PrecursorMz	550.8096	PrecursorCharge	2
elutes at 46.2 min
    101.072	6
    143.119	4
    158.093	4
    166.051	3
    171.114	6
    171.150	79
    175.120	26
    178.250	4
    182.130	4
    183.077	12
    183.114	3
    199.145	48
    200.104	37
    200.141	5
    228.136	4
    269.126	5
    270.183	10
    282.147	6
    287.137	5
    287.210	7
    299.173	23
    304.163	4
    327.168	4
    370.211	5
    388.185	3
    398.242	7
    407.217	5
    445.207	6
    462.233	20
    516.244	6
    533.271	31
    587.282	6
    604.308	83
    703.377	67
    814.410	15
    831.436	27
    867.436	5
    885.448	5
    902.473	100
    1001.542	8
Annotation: imm(Q) at 101.072, internal VA-CO at 143.119, y1-NH3 at 158.093, internal VA at 171.114, a2 at 171.150, y1 at 175.120, b2 at 199.145, internal AQ at 200.104, internal QV-CO at 200.141, internal QV at 228.136, b3 at 270.183, y2-NH3 at 287.137, internal VAQ at 299.173, y2 at 304.163, internal AQVA at 370.211, y3-NH3 at 388.185, b4 at 398.242, y8-H2O 2+ at 407.217, y4-NH3 at 445.207, y4 at 462.233, y5-NH3 at 516.244, y5 at 533.271, y6-NH3 at 587.282, y6 at 604.308, y7 at 703.377, y8-NH3 at 814.410, y8 at 831.436, y9-NH3 at 885.448, y9 at 902.473, y10 at 1001.542
Possible sequences:
1. VVAQVAAGTER (near certain)
Protein match: CO dehydrogenase/acetyl-CoA synthase delta subunit, TIM barrel (Dhaf_2796, B8FXA1) | Protein positions: 143-153 | Protein's organism: Desulfitobacterium hafniense | Observed mass: 1099.605 Da | Order taken from the database: G8-T9

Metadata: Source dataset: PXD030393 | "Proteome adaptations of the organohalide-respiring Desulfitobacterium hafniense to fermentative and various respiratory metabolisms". Source species: Desulfitobacterium hafniense DCB-2. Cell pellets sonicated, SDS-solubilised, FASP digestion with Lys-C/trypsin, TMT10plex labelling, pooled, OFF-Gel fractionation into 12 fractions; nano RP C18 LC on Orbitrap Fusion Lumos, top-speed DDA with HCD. The protease here was trypsin. Acquired on Orbitrap Fusion Lumos with HCD.